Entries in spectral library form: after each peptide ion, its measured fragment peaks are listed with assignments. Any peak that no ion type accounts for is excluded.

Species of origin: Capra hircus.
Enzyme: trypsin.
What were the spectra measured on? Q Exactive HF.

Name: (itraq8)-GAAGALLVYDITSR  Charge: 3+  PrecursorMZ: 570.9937
'136.076': 35.9 imm Y,
'158.093': 8.2 y(1)-NH3,
'175.119': 19.8 y(1),
'262.149': 6.4 y(2),
'279.097': 7.0 int(YD),
'346.176': 6.0 y(3)-NH3,
'362.229': 11.8 b(1),
'363.198': 8.0 y(3),
'378.167': 6.2 int(VYD),
'405.271': 6.5 a(2),
'433.263': 13.2 b(2),
'476.282': 33.4 y(4),
'504.303': 7.6 b(3),
'561.328': 55.1 b(4),
'591.310': 26.3 y(5),
'604.370': 17.8 a(5),
'632.363': 100.0 b(5),
'745.445': 63.7 b(6),
'754.375': 48.5 y(6),
'853.442': 25.2 y(7),
'858.538': 13.5 b(7),
'966.519': 8.2 y(8)
P(correct): 99%

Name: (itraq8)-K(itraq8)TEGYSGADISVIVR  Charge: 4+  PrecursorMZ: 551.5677
'136.076': 43.7 imm Y,
'158.092': 13.1 y(1)-NH3,
'175.119': 71.7 y(1),
'257.162': 13.9 y(2)-NH3,
'369.258': 22.3 b(1)++,
'387.271': 66.7 y(3),
'484.301': 26.5 b(3)++,
'486.341': 27.2 y(4),
'512.812': 40.5 b(4)++,
'573.371': 100.0 y(5),
'594.344': 27.9 b(5)++,
'637.859': 11.3 b(6)++,
'657.368': 14.2 b(7)-H2O++,
'666.371': 21.4 b(7)++,
'686.456': 14.2 y(6),
'759.403': 36.6 b(9)++
P(correct): 99%

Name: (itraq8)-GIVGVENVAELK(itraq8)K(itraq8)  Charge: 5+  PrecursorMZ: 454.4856
'102.055': 22.8 imm E,
'129.102': 33.0 int(VG-CO),
'157.097': 19.0 int(VG),
'186.124': 6.6 int(NV-CO),
'201.087': 7.6 int(AE),
'214.119': 4.4 int(NV),
'226.082': 12.8 int(EN-H2O),
'244.093': 11.1 int(EN),
'286.140': 3.7 int(GVE),
'305.208': 18.4 tag ion,
'343.160': 5.9 int(VEN),
'362.230': 100.0 b(1),
'442.310': 24.6 y(2)++,
'447.319': 28.3 a(2),
'451.314': 45.3 y(1),
'475.314': 68.3 b(2),
'498.852': 15.8 y(3)++,
'554.370': 6.1 y(4)-H2O++,
'563.372': 16.5 y(4)++,
'574.382': 15.6 b(3),
'598.890': 19.4 y(5)++,
'631.404': 35.1 b(4),
'702.477': 4.2 a(5),
'730.471': 13.8 b(5),
'859.513': 10.5 b(6),
'973.560': 10.0 b(7)
P(correct): 99%

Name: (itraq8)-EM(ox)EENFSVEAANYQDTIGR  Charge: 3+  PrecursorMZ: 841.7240
'102.055': 31.4 imm E,
'175.119': 86.7 y(1),
'434.251': 100.0 b(1),
'446.274': 94.8 y(4),
'561.299': 32.6 y(5),
'581.286': 43.7 b(2),
'839.366': 62.0 b(4),
'966.465': 67.8 y(8),
'1037.513': 66.2 y(9),
'1237.581': 33.8 y(11)
P(correct): 99%